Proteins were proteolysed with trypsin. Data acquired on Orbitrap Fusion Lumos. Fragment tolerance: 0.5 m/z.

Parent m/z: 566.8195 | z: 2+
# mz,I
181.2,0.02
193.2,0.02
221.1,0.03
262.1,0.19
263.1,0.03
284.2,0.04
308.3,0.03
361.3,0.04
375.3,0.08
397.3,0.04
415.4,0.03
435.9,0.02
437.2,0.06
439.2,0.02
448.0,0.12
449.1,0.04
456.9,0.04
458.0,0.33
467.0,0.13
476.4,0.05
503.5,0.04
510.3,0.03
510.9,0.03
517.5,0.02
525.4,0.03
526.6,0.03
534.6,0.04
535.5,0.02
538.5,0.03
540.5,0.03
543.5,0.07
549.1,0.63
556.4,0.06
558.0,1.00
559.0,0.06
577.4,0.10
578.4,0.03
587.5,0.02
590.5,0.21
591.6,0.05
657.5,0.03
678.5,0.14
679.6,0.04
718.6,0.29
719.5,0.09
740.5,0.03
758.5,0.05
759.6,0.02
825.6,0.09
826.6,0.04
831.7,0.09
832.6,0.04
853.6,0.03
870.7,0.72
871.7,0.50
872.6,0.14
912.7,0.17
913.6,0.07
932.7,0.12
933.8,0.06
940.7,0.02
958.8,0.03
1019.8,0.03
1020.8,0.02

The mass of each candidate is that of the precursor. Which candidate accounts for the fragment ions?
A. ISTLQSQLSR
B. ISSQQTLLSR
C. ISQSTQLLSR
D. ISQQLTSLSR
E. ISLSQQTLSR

Option A: ISTLQSQLSR. Matched ions (b and y): 15 for A, 9 for B, 11 for C, 10 for D and 11 for E.

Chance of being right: 0.99
Assignments: 262.1 [y2], 284.2 [b3-H2O], 375.3 [y3], 397.3 [b4-H2O], 415.4 [b4], 458.0 [y8-H2O++], 467.0 [y8++], 503.5 [y4], 525.4 [b5-H2O], 543.5 [b5], 558.0 [prec-H2O++], 590.5 [y5], 591.6 [y5 iso1], 718.6 [y6], 719.5 [y6 iso1], 740.5 [b7-H2O], 758.5 [b7], 759.6 [b7 iso1], 831.7 [y7], 832.6 [y7 iso1], 853.6 [b8-H2O], 932.7 [y8], 933.8 [y8 iso1], 940.7 [b9-H2O], 958.8 [b9], 1019.8 [y9], 1020.8 [y9 iso1]